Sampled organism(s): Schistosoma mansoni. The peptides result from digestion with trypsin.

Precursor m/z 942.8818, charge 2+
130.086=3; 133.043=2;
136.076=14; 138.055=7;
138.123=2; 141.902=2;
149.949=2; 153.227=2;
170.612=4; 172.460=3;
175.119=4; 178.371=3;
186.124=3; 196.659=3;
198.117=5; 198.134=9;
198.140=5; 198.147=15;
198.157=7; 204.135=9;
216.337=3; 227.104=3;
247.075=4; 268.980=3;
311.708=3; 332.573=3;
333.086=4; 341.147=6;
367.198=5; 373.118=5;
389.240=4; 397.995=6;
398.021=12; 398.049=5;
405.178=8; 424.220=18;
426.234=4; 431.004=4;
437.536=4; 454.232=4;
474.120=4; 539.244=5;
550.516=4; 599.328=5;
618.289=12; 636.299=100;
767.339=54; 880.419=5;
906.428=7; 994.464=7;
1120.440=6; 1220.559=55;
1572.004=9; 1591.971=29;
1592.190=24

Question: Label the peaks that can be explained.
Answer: 130.086 [y1-NH3], 133.043 [immonium C(cam)], 136.076 [immonium Y], 186.124 [y2-H2O], 204.135 [y2], 227.104 [internal PE], 247.075 [b2], 333.086 [internal DGC(cam)], 341.147 [internal PEN], 367.198 [y3], 424.220 [y4], 454.232 [internal PENI], 539.244 [y5], 618.289 [y6-H2O], 636.299 [y6], 767.339 [y7], 880.419 [y8], 994.464 [y9], 1220.559 [y11]

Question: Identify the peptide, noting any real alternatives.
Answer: MDGC(cam)NSPENIMPDGYGK
ID confidence: high

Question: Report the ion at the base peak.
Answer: That peak, m/z 636.299, is y6: the last 6 residues (PDGYGK), charge 1+.